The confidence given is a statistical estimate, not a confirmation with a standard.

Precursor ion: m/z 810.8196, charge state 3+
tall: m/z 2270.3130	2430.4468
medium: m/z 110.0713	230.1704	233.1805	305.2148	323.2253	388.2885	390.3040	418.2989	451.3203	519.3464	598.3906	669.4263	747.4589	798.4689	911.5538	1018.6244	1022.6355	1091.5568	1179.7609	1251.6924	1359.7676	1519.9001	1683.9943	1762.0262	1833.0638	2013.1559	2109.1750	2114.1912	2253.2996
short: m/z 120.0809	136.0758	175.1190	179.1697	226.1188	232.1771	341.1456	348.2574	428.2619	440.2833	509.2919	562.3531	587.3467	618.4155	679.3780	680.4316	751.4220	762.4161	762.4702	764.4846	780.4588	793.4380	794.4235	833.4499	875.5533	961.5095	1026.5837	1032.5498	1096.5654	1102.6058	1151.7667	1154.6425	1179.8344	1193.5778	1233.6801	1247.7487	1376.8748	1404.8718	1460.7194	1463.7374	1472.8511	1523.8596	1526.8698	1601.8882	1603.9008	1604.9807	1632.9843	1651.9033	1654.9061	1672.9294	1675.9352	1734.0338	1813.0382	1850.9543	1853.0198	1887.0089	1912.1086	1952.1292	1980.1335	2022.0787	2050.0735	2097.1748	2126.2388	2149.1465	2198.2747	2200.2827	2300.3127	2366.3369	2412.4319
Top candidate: [TMTpro]-ITVEK[TMTpro]PQDIEAFK[TMTpro]
Estimated confidence: 99%
Formula: C93[13C]21H187N19[15N]6O31 | Theoretical neutral mass: 2429.4351 Da | Mass error: +0.7 ppm | Explained intensity: 50% | From protein: Dihydrolipoyllysine-residue acetyltransferase component of pyruvate dehydrogenase complex, mitochondrial (Dlat, P08461) | Protein positions: 156-168 | Organism: Rattus norvegicus | Measured neutral mass: 2429.437 Da | Cleavage: one end was not made by the enzyme
Peak identities: 451.3203 = y1, 598.3906 = y2, 669.4263 = y3, 798.4689 = y4, 911.5538 = y5, 1026.5837 = y6, 1154.6425 = y7, 1251.6924 = y8, 1683.9943 = y9, 1813.0382 = y10, 1912.1086 = y11, 2013.1559 = y12, 418.2989 = b1, 519.3464 = b2, 618.4155 = b3, 747.4589 = b4, 1179.7609 = b5, 1404.8718 = b7, 1519.9001 = b8, 1632.9843 = b9, 1762.0262 = b10, 1833.0638 = b11, 1980.1335 = b12, 780.4588 = y4-H2O, 1233.6801 = y8-H2O, 390.3040 = a1, 1151.7667 = a5, 1376.8748 = a7, 1604.9807 = a9, 1734.0338 = a10, 1952.1292 = a12, 2430.4468 = prec, 341.1456 = PQD internal, 762.4702 = TVEK[TMTpro] internal, 120.0809 = imm F, 305.2148 = tag ion

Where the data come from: The specimen is from Rattus norvegicus. The sample: material: hippocampus; time: aged (70 weeks old at start); tmt mix: ethanol gavage and water gavage rats; fraction: 7. Proteins were subjected to digestion with trypsin. Instrument used: Q Exactive HF.